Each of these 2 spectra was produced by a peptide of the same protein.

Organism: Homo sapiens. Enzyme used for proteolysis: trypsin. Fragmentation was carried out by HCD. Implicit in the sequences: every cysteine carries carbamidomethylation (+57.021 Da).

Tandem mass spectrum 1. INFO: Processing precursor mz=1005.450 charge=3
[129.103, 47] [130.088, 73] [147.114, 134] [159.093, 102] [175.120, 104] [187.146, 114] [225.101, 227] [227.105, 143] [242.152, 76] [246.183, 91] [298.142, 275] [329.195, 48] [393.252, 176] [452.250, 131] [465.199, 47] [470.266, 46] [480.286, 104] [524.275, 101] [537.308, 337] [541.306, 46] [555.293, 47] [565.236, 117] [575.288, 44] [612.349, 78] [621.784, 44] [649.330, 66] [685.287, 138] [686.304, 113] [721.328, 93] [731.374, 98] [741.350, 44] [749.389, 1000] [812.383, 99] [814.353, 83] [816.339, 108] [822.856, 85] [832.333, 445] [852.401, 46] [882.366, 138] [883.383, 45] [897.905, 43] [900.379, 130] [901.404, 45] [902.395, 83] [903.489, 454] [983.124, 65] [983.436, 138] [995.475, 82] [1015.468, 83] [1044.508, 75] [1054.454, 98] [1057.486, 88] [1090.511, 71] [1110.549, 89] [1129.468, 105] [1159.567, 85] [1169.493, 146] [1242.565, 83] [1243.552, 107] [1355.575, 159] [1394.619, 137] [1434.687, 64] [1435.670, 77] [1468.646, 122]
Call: SHGSTSQM[Oxidation]PEALQASDLWYCPDGSFVK (prob. 0.90)
Fragment matches: 129.103 [y1-H2O]; 130.088 [y1-NH3]; 147.114 [y1]; 159.093 [immonium W]; 225.101 [b2]; 227.105 [PE internal]; 242.152 [LQ internal]; 246.183 [y2]; 298.142 [PEA internal]; 393.252 [y3]; 465.199 [b9 2+]; 480.286 [y4]; 537.308 [y5]; 565.236 [b11 2+]; 621.784 [b12 2+]; 721.328 [b14 2+]; 731.374 [y7-H2O]; 749.389 [y7]; 832.333 [b8]; 1129.468 [b11]; 1242.565 [b12]

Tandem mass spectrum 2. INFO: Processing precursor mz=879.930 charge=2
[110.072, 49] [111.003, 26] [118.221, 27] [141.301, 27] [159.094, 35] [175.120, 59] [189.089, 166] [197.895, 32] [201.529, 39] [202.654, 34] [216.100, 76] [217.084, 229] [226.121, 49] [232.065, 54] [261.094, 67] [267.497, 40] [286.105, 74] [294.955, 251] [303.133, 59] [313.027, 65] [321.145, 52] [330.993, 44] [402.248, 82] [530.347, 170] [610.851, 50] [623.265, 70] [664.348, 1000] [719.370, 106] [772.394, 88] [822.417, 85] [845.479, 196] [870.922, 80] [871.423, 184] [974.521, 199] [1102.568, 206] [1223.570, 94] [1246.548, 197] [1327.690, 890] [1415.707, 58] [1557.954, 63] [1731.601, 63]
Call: DTSQPQQEWEKNLR (prob. 0.99)
Fragment matches: 159.094 [immonium W]; 175.120 [y1]; 189.089 [a2]; 216.100 [SQ internal]; 217.084 [b2]; 226.121 [QP internal]; 286.105 [b3-H2O]; 402.248 [y3]; 530.347 [y4]; 664.348 [y10 2+]; 719.370 [y11-H2O 2+]; 822.417 [y13 2+]; 845.479 [y6]; 870.922 [p-H2O 2+]; 871.423 [p-NH3 2+]; 974.521 [y7]; 1102.568 [y8]; 1327.690 [y10]

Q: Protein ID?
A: FK506-binding protein-like (FKBPL, Q9UIM3).

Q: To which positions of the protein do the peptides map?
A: DTSQPQQEWEKNLR (13-26), SHGSTSQMPEALQASDLWYCPDGSFVK (80-106).

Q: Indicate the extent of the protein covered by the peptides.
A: covered=41; length=349 residues; coverage=12%